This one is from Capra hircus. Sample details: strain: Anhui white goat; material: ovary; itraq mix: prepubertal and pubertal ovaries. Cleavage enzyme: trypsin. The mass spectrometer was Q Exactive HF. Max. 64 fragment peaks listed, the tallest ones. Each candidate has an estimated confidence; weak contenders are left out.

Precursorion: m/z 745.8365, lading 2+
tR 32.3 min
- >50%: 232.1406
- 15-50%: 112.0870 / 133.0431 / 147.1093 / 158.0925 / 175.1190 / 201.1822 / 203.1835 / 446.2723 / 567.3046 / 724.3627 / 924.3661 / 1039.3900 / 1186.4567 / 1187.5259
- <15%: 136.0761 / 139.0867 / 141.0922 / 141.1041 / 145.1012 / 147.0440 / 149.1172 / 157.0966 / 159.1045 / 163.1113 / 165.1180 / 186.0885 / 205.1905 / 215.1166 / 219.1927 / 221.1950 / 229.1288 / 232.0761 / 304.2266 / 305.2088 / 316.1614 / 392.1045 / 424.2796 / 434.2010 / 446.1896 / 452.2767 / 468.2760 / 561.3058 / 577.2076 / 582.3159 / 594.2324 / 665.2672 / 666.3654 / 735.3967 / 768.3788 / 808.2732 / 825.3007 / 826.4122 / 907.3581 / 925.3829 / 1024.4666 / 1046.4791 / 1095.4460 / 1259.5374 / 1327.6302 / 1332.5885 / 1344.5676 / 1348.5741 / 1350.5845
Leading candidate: (itraq8)-FDVC(cam)AC(cam)SDGR
Conf.: near certain, 99%
Alternatives: none
PTMs: an iTRAQ 8-plex tag on the N-terminus, carbamidomethylation on C4 and carbamidomethylation on C6
Chemical formula: C53[13C]7H95N18[15N]O21S2
Monoisotopic mass: 1489.6597 Da
Precursor error: -0.8 ppm
Intensity explained: 47%
Cleavages seen: 8 of 9
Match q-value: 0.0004
Measured neutral mass: 1489.658 Da
Fragment annotation: y1 at 175.1190, y2 at 232.1406, y4 at 434.2010, y5 at 594.2324, y6 at 665.2672, y7 at 825.3007, y8 at 924.3661, y9 at 1039.3900, b1 at 452.2767, b2 at 567.3046, b3 at 666.3654, b4 at 826.4122, b8 at 1259.5374, y1-NH3 at 158.0925, y2-NH3 at 215.1166, y5-NH3 at 577.2076, y7-NH3 at 808.2732, a1 at 424.2796, int C(cam)A at 232.0761, int C(cam)AC(cam) at 392.1045, immonium R-NH3 at 112.0870, immonium C(cam) at 133.0431
Apparently also in the isolation window: (itraq8)-YNADYDLSAR [z=2] - y4 at 446.2723, b2 at 582.3159, y6 at 724.3627, b4 at 768.3788, y9 at 1024.4666, b6 at 1046.4791